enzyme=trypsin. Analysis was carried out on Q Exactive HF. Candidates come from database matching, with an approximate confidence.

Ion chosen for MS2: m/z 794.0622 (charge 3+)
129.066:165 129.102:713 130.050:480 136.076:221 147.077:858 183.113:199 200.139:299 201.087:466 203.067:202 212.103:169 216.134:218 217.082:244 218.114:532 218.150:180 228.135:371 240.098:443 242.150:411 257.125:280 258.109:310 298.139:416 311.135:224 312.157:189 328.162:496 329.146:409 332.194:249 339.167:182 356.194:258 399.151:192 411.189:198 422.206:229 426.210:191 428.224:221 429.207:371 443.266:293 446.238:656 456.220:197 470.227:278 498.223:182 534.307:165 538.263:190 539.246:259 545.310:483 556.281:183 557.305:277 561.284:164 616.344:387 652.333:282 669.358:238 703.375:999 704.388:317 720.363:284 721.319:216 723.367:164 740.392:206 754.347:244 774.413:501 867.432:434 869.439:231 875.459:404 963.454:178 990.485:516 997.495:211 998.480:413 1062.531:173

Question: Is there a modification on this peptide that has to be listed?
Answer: None.

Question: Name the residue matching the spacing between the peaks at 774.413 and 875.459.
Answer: Subtraction gives 101.046, which matches the residue mass of threonine (T) (101.048).

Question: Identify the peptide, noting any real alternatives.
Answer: DSLQNYKGGVSGALDTASAVNNAK - secure, 99%

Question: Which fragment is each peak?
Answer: 129.102: y1-H2O, 136.076: Y immonium, 200.139: y2-H2O, 203.067: b2, 218.150: y2, 242.150: internal GAL, 298.139: b3-H2O, 328.162: internal VNN, 332.194: y3, 356.194: internal LQN, 428.224: y4-H2O, 429.207: y4-NH3, 446.238: y4, 545.310: y5, 616.344: y6, 703.375: y7, 721.319: b6, 774.413: y8, 875.459: y9, 963.454: b9, 990.485: y10, 1062.531: b10

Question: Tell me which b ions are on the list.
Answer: b2, b6, b9 and b10.